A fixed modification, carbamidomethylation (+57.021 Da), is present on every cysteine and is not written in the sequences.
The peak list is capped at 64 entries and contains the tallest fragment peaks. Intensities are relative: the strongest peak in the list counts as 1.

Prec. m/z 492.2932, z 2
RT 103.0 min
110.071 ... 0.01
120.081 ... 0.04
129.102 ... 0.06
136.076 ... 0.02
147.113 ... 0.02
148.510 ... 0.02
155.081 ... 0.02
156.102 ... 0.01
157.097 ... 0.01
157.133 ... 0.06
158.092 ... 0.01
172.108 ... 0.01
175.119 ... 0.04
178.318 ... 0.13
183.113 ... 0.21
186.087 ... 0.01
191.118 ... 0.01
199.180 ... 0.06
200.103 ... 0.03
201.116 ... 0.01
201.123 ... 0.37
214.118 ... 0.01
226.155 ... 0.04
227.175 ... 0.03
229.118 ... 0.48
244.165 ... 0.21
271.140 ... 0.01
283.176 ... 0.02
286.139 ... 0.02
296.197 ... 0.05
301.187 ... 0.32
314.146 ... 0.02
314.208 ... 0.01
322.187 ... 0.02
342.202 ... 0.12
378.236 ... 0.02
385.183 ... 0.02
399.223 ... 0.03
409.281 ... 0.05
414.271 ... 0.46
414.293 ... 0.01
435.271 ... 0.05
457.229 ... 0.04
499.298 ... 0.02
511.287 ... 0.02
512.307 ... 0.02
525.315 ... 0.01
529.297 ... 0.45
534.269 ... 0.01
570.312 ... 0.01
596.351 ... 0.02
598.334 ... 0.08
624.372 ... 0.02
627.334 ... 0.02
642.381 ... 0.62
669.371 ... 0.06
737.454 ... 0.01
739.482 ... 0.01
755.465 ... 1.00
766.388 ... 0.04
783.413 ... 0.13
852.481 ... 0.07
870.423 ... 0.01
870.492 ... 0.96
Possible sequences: {"LDLLDLGPK": "50%", "IDLLDLGPK": "50%"}
Observed mass: 982.572 Da
Peak labels (first sequence):
m/z 147.113: y(1)
m/z 244.165: y(2)
m/z 301.187: y(3)
m/z 414.271: y(4)
m/z 529.297: y(5)
m/z 642.381: y(6)
m/z 755.465: y(7)
m/z 378.236: y(7) 2+
m/z 870.492: y(8)
m/z 229.118: b(2)
m/z 342.202: b(3)
m/z 570.312: b(5)
m/z 129.102: y(1)-H2O
m/z 226.155: y(2)-H2O
m/z 283.176: y(3)-H2O
m/z 511.287: y(5)-H2O
m/z 624.372: y(6)-H2O
m/z 737.454: y(7)-H2O
m/z 852.481: y(8)-H2O
m/z 201.123: a(2)
m/z 314.208: a(3)
m/z 155.081: internal GP
m/z 199.180: internal LL-CO
m/z 227.175: internal LL
m/z 286.139: internal DLG
m/z 399.223: internal LDLG
m/z 457.229: internal DLLD

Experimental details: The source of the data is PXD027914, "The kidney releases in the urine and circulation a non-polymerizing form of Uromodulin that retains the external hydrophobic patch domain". The sample: organism: Homo sapiens; method: Orbitrap Fusion Lumos, trypsin digest, EThcD. Proteins were cut into peptides with trypsin. Ions fragmented via HCD.